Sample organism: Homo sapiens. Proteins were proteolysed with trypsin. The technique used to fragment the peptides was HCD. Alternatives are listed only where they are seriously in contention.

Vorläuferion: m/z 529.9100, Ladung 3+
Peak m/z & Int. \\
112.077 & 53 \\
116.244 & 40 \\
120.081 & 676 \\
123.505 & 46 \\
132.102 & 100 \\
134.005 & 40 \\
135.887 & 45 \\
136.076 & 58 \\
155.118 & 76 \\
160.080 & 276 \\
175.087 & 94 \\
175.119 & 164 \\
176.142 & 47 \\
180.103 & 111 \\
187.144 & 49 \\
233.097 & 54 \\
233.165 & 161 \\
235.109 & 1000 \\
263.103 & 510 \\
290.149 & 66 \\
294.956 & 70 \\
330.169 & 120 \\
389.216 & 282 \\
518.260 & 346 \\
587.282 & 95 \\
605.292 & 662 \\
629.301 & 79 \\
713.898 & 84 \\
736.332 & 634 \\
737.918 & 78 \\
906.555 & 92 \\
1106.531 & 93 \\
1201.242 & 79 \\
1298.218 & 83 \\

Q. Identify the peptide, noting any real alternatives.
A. DFLTDLM(ox)MSEVDR
Certainty: good

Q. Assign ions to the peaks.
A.
- imm(F), 120.08
- y1, 175.12
- a2, 235.11
- b2, 263.10
- y2, 290.15
- internal LTD, 330.17
- y3, 389.22
- y4, 518.26
- y5-H2O, 587.28
- y5, 605.29
- y6, 736.33